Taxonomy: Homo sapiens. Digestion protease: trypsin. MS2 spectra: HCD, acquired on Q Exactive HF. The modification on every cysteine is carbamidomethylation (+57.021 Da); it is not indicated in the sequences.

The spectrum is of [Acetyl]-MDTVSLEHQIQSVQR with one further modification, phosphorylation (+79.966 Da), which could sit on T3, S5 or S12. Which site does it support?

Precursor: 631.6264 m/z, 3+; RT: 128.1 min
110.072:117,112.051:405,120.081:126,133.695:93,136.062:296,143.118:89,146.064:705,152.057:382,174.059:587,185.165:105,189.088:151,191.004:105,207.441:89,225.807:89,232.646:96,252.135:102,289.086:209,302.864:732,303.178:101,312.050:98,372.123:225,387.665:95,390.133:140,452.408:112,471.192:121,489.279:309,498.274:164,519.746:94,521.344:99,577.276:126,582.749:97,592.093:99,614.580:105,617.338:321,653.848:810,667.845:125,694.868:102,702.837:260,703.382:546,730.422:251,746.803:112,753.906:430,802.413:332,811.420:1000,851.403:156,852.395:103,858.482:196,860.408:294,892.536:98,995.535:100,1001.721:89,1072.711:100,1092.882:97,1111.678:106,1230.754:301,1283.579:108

So it is S5: [Acetyl]-MDTVS[Phospho]LEHQIQSVQR. Checked against b3 at 390.133 and y11++ at 702.837: S5 fits, no fit for T3. Supporting ion data: y4 at 489.279, y5 at 617.338 and y6 at 730.422. Fit: S5, not S12.

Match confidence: 99%
Fragment ions: {"110.07": "imm(H)", "146.06": "a1", "174.06": "b1", "289.09": "b2", "303.18": "y2", "372.12": "b3-H2O", "390.13": "b3", "471.19": "b4-H2O", "489.28": "y4", "498.27": "y8++", "617.34": "y5", "653.85": "y11-H3PO4++", "702.84": "y11++", "703.38": "y12-H3PO4++", "730.42": "y6", "753.91": "y13-H3PO4++", "811.42": "y14-H3PO4++", "851.40": "y14-H2O++", "858.48": "y7", "860.41": "y14++", "995.54": "y8"}